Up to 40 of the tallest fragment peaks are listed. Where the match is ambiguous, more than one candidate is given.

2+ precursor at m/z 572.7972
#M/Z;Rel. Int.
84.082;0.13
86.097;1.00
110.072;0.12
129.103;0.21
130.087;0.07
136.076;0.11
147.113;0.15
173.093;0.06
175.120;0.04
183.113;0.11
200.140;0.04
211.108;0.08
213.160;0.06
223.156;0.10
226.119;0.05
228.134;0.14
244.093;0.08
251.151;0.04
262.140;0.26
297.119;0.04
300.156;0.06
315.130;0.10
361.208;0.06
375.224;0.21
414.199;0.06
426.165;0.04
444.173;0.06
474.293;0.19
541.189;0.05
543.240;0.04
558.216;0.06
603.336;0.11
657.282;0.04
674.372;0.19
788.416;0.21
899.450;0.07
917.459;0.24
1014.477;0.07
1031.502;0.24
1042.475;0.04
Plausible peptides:
1. INENAEVIDK, 0.99
PTMs: none; Elemental formula: C48H81N13O19; Monoisotopic mass: 1143.5772 Da; Share of listed intensity explained: 81%; Bonds covered: 9 of 9; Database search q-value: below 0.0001; Observed mass: 1143.580 Da; Order not fixed by the main ion series: none
Fragment assignments: {"immonium K-NH3": 84.082, "immonium L/I": 86.097, "y1-H2O": 129.103, "y1-NH3": 130.087, "y1": 147.113, "a2": 200.140, "b2-NH3": 211.108, "VI internal": 213.160, "b2": 228.134, "NE internal": 244.093, "y2": 262.140, "ENA-H2O internal": 297.119, "AEV internal": 300.156, "ENA internal": 315.130, "y3": 375.224, "NAEV internal": 414.199, "ENAE internal": 444.173, "y4": 474.293, "y5": 603.336, "y6": 674.372, "y7": 788.416, "y8-H2O": 899.450, "y8": 917.459, "y9-NH3": 1014.477, "y9": 1031.502}

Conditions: Sample conditions: organism: Treponema phagedenis; material: cell pellet. Protease for the digest: trypsin. What were the spectra measured on? Q Exactive.